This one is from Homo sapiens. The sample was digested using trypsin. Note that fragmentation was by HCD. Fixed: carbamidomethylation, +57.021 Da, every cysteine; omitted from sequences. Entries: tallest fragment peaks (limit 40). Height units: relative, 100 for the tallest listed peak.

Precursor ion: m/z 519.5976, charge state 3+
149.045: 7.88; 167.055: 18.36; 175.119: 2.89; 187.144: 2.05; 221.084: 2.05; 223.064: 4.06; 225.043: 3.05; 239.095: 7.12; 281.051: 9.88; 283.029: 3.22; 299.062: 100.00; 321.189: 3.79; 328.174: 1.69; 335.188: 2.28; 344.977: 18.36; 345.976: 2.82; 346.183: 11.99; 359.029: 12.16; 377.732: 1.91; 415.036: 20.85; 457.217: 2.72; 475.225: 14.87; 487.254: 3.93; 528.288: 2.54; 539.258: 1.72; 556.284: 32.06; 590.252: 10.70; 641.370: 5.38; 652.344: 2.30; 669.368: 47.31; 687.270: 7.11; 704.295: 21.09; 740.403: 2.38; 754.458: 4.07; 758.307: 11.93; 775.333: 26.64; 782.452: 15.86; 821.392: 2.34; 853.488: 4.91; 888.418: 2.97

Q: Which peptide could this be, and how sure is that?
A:
  NGRVEIIANDQ(+0.98)GNR 95%

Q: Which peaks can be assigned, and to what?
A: 669.368 -> b6, 556.284 -> b5, 775.333 -> y7, 704.295 -> y6, 782.452 -> b7, 475.225 -> y4, 346.183 -> y3, 758.307 -> y7-NH3, 590.252 -> y5, 687.270 -> y6-NH3, 641.370 -> a6, 853.488 -> b8, 754.458 -> a7, 888.418 -> y8, 175.119 -> y1, 457.217 -> y4-H2O, 528.288 -> a5, 652.344 -> b6-NH3, 335.188 -> b6++, 539.258 -> b5-NH3, 328.174 -> b3